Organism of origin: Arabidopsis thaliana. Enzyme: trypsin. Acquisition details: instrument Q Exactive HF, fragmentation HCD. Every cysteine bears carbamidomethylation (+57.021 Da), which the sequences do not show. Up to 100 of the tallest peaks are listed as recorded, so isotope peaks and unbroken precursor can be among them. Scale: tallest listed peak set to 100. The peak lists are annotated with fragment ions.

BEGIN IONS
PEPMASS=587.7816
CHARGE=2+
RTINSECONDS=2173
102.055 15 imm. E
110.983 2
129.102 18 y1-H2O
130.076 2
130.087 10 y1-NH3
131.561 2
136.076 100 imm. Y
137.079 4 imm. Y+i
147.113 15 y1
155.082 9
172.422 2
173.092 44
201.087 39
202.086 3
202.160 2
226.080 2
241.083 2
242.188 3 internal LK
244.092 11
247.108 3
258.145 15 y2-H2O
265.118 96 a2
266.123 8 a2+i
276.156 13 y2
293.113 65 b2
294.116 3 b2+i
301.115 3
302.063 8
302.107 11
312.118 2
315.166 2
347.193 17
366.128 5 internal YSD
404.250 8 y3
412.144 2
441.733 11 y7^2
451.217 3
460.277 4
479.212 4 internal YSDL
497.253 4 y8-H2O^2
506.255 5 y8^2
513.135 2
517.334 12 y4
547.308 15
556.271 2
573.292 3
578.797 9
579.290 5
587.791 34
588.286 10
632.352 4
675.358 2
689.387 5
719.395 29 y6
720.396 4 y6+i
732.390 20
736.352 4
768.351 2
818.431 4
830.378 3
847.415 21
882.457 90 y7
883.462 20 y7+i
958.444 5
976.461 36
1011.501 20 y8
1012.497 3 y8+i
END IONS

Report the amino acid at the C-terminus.
Residue: lysine (K).

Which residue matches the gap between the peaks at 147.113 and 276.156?
Gap of 129.043 observed, consistent with residue mass 129.043 for glutamate (E).

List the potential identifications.
YEYSDLKEK
Confidence: 90%